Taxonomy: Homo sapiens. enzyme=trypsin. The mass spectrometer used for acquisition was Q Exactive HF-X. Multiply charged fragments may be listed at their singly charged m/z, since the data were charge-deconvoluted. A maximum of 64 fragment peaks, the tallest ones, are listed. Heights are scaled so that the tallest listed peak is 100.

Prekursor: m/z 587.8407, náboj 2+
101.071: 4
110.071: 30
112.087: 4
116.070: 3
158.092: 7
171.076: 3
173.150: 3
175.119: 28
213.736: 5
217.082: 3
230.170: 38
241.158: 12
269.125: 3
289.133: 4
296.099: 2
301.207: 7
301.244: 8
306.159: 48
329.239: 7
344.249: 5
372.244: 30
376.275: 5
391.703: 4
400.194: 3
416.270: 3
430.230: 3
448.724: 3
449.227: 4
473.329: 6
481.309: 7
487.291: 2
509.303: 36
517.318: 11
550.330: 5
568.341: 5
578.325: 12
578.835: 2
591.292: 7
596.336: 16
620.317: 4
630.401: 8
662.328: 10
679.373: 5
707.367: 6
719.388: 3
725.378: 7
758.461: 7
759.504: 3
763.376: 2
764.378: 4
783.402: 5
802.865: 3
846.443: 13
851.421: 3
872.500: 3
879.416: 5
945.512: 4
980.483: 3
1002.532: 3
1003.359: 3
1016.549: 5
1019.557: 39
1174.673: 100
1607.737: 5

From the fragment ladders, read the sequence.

For the precursor at m/z 587.8407 in charge state 2+, the neutral mass is 1173.667 Da.

From the N-terminus, the b series, with one proton (1.007) as its origin:
b1 329.239: +328.232 = V with the terminal +229.16
b2 416.270: +87.031 = S
b3 517.318: +101.048 = T
b4 630.401: +113.083 = L/I
b5 758.461: +128.060 = Q
b6 872.500: +114.039 = N
Final b -> MH+ less water: 284.16 = a gap consistent with Q + R

These singly charged ions give only part of the sequence: [+229.1629]-VSTLQN<284.16>. L stands for leucine or isoleucine, which have the same mass.

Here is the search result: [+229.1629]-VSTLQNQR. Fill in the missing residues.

Gap 284.16 -> QR (284.160)
Whole peptide: calculated 1173.667 Da, measured 1173.667.

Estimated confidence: 98%
Marked peaks: 1174.67 -> p, 230.17 -> whole tag, 175.12 -> y1, 846.44 -> y7, 517.32 -> b3, 630.40 -> b4, 301.24 -> a1, 158.09 -> y1-NH3, 758.46 -> b5, 329.24 -> b1, 112.09 -> imm(R-NH3), 101.07 -> imm(Q), 400.19 -> y3-NH3, 872.50 -> b6, 416.27 -> b2, 578.84 -> p-H2O^2+